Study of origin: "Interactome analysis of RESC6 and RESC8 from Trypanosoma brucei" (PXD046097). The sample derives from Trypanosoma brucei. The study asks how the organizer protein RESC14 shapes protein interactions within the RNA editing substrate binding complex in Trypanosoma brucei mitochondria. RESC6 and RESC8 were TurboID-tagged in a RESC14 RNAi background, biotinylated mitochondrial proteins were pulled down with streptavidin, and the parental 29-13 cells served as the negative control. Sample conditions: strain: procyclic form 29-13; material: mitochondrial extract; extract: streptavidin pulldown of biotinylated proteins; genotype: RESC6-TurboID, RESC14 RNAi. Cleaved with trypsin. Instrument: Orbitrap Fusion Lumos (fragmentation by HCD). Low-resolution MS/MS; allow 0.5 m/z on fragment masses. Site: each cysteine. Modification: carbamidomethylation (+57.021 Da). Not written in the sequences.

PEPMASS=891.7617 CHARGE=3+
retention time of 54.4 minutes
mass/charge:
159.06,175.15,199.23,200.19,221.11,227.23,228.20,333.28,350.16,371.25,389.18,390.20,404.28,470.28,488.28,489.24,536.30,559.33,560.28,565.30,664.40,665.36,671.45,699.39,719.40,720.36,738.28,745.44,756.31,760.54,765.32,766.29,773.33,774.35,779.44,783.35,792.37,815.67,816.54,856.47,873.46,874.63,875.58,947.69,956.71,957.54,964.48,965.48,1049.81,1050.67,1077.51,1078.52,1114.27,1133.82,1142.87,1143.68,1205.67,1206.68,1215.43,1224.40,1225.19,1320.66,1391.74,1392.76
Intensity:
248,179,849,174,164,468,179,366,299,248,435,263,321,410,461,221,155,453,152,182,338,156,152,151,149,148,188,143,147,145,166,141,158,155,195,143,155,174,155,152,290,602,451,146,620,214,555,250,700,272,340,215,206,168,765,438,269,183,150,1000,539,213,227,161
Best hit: LLYGEWYTQQADKLGQDVCTER, probability 0.99
Theoretical neutral mass: 2672.2541 Da
Error: +3.4 ppm
Intensity explained: 46%
Bond coverage: 15 of 21
Measured neutral mass: 2672.263 Da
Order not shown by the fragments: Y7-Q9, G15-Q16, C19-E21
Ion assignments: 175.15 [y1 +R], 565.30 [y4 +CTE], 664.40 [y5 +V], 779.44 [y6 +D], 964.48 [y8 +GQ], 1077.51 [y9 +L], 1205.67 [y10 +K], 1320.66 [y11 +D], 1391.74 [y12 +A], 760.54 [y13++ +Q], 956.71 [y16++ +YTQ], 1049.81 [y17++ +W], 1114.27 [y18++ +E], 1142.87 [y19++ +G], 1224.40 [y20++ +Y], 227.23 [b2 +LL], 199.23 [a2], 159.06 [immonium W], 665.36 [y5 iso1], 965.48 [y8 iso1], 1078.52 [y9 iso1], 1206.68 [y10 iso1], 1392.76 [y12 iso1]